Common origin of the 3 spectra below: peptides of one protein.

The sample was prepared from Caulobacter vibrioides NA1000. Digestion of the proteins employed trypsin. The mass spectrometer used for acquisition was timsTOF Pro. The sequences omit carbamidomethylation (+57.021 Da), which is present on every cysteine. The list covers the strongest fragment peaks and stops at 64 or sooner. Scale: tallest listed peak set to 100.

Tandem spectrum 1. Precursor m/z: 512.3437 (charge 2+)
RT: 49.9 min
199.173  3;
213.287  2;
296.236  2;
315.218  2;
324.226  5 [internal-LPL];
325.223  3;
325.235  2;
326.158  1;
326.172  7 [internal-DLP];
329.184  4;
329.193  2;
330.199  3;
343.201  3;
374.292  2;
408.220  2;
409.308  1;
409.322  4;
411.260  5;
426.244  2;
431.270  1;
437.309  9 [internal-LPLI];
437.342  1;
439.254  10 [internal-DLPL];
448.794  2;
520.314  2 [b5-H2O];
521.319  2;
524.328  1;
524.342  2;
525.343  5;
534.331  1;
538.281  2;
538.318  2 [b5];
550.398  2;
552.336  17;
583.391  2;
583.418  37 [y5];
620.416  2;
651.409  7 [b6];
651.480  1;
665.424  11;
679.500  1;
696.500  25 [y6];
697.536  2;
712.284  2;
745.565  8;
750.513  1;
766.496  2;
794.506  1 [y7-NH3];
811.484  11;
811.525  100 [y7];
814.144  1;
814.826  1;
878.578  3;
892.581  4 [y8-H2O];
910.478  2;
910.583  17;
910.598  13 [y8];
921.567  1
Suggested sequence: LVDLPLIIK
Match confidence: secure, 99%

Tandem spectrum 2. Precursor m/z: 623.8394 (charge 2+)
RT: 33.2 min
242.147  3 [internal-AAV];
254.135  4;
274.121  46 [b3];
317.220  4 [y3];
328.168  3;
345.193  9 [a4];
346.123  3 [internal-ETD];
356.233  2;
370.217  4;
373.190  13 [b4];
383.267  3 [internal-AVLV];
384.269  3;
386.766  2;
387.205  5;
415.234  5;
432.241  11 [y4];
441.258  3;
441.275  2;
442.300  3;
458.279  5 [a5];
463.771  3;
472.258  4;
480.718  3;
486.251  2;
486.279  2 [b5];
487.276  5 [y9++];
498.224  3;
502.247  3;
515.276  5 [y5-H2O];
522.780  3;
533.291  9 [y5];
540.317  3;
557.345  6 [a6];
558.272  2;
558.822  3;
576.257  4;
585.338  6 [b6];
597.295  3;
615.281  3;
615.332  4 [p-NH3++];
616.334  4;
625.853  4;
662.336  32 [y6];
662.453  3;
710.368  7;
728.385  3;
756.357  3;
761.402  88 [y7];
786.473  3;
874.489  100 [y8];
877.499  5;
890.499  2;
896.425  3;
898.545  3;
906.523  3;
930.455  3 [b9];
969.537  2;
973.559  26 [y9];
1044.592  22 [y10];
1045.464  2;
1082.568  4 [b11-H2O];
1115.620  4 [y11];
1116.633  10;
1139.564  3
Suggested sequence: MAAVLVETDAVK
Match confidence: secure, 99%

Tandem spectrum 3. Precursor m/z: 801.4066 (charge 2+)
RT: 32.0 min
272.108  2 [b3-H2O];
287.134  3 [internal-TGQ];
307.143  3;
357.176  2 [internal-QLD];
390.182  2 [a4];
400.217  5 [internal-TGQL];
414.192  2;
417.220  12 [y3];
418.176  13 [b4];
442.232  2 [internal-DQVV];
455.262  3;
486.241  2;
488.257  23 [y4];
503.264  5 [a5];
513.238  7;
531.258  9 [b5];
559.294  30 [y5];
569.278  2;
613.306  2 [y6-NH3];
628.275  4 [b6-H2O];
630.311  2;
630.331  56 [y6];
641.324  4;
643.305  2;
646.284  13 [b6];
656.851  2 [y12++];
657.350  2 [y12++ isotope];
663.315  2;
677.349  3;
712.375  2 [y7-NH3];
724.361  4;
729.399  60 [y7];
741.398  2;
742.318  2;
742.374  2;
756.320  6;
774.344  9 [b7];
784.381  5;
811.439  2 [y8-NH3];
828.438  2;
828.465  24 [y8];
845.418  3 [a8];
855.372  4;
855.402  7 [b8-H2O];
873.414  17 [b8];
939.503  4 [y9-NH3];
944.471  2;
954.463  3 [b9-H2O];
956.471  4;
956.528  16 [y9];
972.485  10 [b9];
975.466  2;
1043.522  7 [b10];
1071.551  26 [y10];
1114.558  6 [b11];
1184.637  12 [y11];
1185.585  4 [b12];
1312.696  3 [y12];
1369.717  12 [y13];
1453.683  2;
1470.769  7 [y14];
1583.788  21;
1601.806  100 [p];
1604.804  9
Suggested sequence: MTGQLDQVVAAANQR
Match confidence: secure, 99%

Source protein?
Chemoreceptor McpA (mcpA, Q00986).

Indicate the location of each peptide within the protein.
LVDLPLIIK (6-14), MAAVLVETDAVK (92-103), MTGQLDQVVAAANQR (163-177).

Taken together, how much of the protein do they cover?
In residues: 36 of 657, or 5%.